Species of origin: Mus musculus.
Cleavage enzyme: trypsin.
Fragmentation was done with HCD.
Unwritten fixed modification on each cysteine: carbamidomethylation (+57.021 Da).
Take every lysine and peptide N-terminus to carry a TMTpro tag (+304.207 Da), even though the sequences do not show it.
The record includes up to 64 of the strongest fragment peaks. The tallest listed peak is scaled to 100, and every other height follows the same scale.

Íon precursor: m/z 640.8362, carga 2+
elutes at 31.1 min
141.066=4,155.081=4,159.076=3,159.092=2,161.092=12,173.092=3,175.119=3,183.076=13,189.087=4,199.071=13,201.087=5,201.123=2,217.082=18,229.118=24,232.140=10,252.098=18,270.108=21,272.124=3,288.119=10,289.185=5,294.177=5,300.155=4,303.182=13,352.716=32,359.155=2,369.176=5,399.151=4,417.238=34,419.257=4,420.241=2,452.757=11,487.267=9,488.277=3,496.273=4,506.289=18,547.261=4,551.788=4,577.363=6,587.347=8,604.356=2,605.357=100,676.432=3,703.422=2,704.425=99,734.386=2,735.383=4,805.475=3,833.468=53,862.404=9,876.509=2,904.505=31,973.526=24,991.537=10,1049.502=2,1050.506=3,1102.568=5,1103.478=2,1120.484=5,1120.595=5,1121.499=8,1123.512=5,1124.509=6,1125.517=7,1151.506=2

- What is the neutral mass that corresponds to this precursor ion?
  A neutral mass of 1279.658 Da follows from (m/z − 1.00728) × 2.

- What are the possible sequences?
  NSVVEASEAA [secure, 99%]

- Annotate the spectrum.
  141.066 -> int AS-H2O, 159.076 -> int AS, 161.092 -> y2, 173.092 -> int EA-CO, 183.076 -> int EA-H2O, 189.087 -> int SE-CO, 199.071 -> int SE-H2O, 201.087 -> int EA, 201.123 -> int VE-CO, 217.082 -> int SE, 229.118 -> int VE, 270.108 -> int EAS-H2O, 272.124 -> y3-H2O, 288.119 -> int EAS, 300.155 -> int VEA, 359.155 -> y4-H2O, 419.257 -> b1, 488.277 -> b2-H2O, 506.289 -> b2, 577.363 -> a3, 587.347 -> b3-H2O, 605.357 -> b3, 676.432 -> a4, 704.425 -> b4, 805.475 -> a5, 833.468 -> b5, 876.509 -> a6, 904.505 -> b6, 973.526 -> b7-H2O, 991.537 -> b7, 1102.568 -> b8-H2O

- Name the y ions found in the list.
  y2.

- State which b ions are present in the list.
  b1, b2, b3, b4, b5, b6 and b7.